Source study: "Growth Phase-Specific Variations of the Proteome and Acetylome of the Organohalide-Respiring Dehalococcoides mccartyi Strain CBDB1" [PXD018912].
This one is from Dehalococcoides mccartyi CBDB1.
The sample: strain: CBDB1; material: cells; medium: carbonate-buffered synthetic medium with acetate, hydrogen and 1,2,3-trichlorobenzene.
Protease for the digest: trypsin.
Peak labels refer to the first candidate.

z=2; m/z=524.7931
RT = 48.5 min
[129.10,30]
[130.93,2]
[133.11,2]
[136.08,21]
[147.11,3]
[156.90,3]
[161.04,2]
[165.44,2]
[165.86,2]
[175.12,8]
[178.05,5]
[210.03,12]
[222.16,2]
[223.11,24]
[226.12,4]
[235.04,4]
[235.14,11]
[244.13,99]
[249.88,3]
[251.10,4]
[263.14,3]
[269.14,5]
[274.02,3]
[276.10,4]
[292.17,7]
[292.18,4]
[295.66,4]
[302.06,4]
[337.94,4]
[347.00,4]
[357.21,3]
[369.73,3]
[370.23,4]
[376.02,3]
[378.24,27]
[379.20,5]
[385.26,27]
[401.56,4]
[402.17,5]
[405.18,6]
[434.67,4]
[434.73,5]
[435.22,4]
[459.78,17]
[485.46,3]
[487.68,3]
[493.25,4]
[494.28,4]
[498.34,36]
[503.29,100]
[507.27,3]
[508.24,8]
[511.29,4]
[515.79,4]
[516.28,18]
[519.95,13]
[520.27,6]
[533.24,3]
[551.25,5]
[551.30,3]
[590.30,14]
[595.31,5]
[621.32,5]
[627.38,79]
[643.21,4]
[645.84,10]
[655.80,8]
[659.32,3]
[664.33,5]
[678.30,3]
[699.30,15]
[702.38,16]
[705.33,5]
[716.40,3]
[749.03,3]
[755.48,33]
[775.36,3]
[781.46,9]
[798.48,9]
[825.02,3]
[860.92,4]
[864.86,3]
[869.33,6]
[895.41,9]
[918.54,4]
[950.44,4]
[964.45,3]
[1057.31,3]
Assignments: none
Sequence: none found
Observed mass: 1047.572 Da